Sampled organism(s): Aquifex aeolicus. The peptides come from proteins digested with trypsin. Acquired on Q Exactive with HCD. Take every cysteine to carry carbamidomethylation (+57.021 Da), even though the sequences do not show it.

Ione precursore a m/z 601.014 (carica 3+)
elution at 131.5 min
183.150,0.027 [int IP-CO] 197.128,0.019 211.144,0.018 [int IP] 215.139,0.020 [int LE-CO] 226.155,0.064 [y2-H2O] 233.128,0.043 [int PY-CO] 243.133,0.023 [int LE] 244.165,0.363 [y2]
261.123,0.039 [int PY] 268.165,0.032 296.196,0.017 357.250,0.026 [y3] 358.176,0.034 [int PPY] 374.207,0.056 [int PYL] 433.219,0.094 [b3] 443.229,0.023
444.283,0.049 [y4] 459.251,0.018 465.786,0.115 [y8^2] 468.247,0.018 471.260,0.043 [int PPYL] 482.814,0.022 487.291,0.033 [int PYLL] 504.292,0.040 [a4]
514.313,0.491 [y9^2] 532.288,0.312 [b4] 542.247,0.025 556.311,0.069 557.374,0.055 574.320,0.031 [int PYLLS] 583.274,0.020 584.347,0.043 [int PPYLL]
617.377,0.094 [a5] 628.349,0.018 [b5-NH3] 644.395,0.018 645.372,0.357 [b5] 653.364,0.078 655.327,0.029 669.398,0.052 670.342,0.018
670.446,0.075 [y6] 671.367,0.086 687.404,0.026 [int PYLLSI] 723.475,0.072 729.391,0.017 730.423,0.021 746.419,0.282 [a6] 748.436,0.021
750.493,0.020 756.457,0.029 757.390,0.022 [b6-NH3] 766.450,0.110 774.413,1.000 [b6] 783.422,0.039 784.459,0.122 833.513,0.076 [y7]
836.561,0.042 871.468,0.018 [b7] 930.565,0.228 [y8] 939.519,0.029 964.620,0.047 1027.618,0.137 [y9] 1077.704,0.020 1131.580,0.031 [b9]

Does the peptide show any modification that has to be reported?
Nope.

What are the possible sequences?
RFEVLEPPYLLSIPK (99%)